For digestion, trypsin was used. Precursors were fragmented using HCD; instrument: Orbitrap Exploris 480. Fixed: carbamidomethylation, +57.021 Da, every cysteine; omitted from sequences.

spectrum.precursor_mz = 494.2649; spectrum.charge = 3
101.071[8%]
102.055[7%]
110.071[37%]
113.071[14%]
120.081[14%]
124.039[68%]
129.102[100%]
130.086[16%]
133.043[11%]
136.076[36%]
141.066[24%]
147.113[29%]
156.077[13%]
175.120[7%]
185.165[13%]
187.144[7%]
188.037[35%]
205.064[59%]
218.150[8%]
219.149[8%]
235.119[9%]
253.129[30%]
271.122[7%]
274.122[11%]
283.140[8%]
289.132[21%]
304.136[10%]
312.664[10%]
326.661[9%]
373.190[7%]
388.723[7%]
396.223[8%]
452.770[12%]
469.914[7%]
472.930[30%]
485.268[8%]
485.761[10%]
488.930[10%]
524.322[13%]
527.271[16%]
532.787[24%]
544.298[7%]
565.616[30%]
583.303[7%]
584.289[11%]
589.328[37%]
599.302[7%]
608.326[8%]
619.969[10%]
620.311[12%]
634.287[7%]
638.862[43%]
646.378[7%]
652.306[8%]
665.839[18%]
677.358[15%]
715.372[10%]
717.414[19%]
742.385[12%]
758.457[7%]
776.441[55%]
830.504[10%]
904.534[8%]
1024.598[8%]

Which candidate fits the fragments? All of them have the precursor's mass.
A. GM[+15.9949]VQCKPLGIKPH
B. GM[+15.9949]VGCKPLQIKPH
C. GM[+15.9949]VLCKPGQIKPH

Best fit: C

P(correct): 99%
Marked peaks: 101.071: Imm-Q; 110.071: Imm-H; 133.043: Imm-C(cam); 141.066: b2-CH4SO; 156.077: y1; 205.064: b2; 235.119: y2-H2O; 253.129: y2; 283.140: PGQ internal; 304.136: b3; 373.190: VLC internal; 388.723: y7++; 396.223: PGQI internal; 452.770: y8++; 472.930: prec-CH4SO+++; 524.322: PGQIK internal; 532.787: y9++; 589.328: y10++; 638.862: y11++; 776.441: y7; 904.534: y8